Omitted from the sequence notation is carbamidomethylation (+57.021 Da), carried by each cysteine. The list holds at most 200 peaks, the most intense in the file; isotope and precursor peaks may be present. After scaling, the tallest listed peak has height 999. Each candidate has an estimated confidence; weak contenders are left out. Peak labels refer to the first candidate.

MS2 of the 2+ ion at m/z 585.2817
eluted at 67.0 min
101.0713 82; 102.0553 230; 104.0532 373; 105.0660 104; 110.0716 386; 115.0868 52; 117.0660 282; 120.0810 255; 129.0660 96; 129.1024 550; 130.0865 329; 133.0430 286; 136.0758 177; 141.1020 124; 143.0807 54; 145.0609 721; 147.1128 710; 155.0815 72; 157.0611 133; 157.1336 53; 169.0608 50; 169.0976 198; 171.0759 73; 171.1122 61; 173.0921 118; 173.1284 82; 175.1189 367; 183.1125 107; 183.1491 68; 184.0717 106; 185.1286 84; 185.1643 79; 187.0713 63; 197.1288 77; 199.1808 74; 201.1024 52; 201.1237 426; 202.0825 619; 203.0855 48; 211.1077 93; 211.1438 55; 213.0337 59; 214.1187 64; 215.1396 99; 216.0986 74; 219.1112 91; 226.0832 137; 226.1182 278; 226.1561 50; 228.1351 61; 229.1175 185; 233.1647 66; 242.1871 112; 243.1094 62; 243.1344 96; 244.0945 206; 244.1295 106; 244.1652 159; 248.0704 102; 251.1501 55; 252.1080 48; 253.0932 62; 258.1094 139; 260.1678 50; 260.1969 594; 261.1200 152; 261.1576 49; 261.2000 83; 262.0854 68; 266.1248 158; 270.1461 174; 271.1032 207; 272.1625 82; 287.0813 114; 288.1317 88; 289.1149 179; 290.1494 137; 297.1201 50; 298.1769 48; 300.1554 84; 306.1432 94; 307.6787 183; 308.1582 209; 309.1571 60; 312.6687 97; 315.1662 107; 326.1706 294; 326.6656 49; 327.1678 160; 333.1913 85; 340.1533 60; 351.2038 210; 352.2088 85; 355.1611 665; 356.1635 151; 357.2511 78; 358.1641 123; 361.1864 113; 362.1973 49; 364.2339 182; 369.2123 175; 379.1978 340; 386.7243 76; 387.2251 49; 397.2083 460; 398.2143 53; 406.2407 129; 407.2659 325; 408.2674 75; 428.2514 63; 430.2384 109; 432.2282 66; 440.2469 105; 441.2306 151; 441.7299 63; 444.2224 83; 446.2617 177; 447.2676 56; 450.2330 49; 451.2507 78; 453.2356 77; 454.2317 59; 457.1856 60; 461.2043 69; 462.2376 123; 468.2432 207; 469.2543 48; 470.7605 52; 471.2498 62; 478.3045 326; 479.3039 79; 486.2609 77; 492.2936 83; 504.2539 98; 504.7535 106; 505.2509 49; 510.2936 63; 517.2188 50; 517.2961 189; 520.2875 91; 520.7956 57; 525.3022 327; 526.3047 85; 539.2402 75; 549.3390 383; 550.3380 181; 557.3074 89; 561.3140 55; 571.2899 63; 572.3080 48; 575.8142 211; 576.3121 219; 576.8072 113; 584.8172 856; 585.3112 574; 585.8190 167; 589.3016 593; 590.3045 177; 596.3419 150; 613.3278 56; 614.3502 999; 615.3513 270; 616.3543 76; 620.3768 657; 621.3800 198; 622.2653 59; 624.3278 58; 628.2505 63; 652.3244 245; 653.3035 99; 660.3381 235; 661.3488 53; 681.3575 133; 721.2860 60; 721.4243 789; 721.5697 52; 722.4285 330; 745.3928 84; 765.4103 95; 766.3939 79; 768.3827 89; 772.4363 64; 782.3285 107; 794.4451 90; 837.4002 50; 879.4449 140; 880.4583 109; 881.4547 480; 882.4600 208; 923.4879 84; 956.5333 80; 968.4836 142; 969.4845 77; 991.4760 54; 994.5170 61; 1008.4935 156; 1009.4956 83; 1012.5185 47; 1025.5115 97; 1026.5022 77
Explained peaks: 147.1128 [y1+ +K], 260.1969 [y2+ +L], 407.2659 [y3+ +F], 478.3045 [y4+ +A], 549.3390 [y5+ +A], 620.3768 [y6+ +A], 721.4243 [y7+ +T], 881.4547 [y8+ +C], 441.2306 [y8++], 968.4836 [y9+ +S], 1025.5115 [y10+ +G], 145.0609 [b2+ +SG], 202.0825 [b3+ +G], 289.1149 [b4+ +S], 129.1024 [y1-H2O+], 130.0865 [y1-NH3+], 242.1871 [y2-H2O+], 432.2282 [y8-H2O++], 504.2539 [y10-H2O++], 184.0717 [b3-H2O+], 271.1032 [b4-H2O+], 117.0660 [a2+], 261.1200 [a4+], 214.1187 [int AAA], 226.1182 [int TAA-H2O], 244.1295 [int TAA], 290.1494 [int AAF], 315.1662 [int TAAA], 361.1864 [int AAAF], 120.0810 [Imm-F], 133.0430 [Imm-C(cam)], 203.0855 [b3+ isotope], 261.2000 [y2+ isotope], 408.2674 [y3+ isotope], 441.7299 [y8++ isotope], 479.3039 [y4+ isotope], 504.7535 [y10-H2O++ isotope], 505.2509 [y10-H2O++ 2nd isotope], 550.3380 [y5+ isotope], 621.3800 [y6+ isotope], 722.4285 [y7+ isotope], 882.4600 [y8+ isotope], 969.4845 [y9+ isotope]
Candidate: SGGSCTAAAFLK
Probability: 0.99
Mods: only the fixed ones; Chemical formula: C49H80N14O17S; Calculated monoisotopic mass: 1168.5547 Da; Matched intensity: 34%; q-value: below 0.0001; Measured neutral mass: 1168.549 Da; Order not shown by the fragments: S1-G2

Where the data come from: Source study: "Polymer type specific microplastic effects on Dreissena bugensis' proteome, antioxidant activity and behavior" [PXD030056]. The sample is from Dreissena rostriformis bugensis. Experimental condition: material: digestive gland. Protein cleavage by trypsin. MS/MS acquired on Q Exactive HF-X.